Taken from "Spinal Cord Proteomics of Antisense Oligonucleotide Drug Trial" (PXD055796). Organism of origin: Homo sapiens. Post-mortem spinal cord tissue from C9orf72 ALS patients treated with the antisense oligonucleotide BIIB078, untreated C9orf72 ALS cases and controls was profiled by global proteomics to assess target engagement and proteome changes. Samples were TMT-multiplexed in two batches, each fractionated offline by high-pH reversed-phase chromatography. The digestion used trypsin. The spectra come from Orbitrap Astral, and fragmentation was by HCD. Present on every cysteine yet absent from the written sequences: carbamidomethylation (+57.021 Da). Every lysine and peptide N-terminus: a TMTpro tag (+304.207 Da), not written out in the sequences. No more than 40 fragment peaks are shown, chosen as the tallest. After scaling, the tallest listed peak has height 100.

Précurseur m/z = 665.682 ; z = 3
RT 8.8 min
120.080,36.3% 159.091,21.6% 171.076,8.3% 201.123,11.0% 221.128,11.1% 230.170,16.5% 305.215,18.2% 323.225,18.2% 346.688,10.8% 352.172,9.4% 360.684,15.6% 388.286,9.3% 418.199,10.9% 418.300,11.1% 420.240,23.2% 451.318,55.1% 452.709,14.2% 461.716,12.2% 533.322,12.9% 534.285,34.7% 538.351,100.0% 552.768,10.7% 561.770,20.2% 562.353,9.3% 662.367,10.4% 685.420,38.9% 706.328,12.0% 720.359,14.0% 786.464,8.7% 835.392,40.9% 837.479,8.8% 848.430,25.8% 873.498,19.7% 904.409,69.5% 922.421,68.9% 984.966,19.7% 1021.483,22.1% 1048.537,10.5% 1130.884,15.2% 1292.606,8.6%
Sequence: DNWDSVTSTFSK
Est. probability: 0.99
PTMs: only the fixed ones
Calculated monoisotopic mass: 1994.0242 Da
Matched intensity: 66%
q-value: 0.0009
Specificity: one end was not made by the enzyme
Residues whose order the peaks leave open: none
Ion assignments:
| m/z | ion |
|---|---|
| 120.080 | immonium F |
| 159.091 | immonium W |
| 201.123 | int(VT) |
| 305.215 | cleaved tag |
| 420.240 | b1 |
| 451.318 | y1 |
| 534.285 | b2 |
| 538.351 | y2 |
| 685.420 | y3 |
| 720.359 | b3 |
| 786.464 | y4 |
| 835.392 | b4 |
| 873.498 | y5 |
| 904.409 | b5-H2O |
| 922.421 | b5 |
| 1021.483 | b6 |
| 1292.606 | b9-H2O |